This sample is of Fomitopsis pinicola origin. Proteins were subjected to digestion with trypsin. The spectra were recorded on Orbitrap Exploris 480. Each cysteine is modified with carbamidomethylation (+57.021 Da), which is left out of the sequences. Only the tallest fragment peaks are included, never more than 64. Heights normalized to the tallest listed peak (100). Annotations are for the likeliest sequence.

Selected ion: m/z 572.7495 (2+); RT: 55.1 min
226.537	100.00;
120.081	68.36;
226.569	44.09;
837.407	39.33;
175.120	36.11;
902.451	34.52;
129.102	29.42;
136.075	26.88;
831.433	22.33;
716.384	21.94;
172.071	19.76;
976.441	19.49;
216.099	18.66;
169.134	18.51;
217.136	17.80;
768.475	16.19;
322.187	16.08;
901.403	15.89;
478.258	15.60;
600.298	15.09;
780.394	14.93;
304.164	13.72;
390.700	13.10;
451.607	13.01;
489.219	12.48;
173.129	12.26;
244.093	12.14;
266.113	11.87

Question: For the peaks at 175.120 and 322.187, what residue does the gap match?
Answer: Between the peaks lies a gap of 147.067, matching phenylalanine (F), for which the residue mass is 147.068.

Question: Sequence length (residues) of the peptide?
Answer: A total of 9 residues.

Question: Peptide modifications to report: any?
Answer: Yes, it has oxidation on M5.

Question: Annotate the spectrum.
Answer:
175.120: y(1) +R
322.187: y(2) +F
600.298: y(4) +FM
901.403: y(7) +GPM(+15.99)
244.093: b(2) +NE
837.407: y(7)-CH4SO
216.099: a(2)
120.081: imm F

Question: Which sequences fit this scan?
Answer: NEGPM(+15.99)FMFR
Posterior probability: 98%

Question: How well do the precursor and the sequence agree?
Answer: Referenced to the computed m/z of 572.7493, the error is +0.3 ppm.

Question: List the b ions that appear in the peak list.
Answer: b2.

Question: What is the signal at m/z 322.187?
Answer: The signal at m/z 322.187 corresponds to y(2), namely the last 2 residues (FR), charge 1+.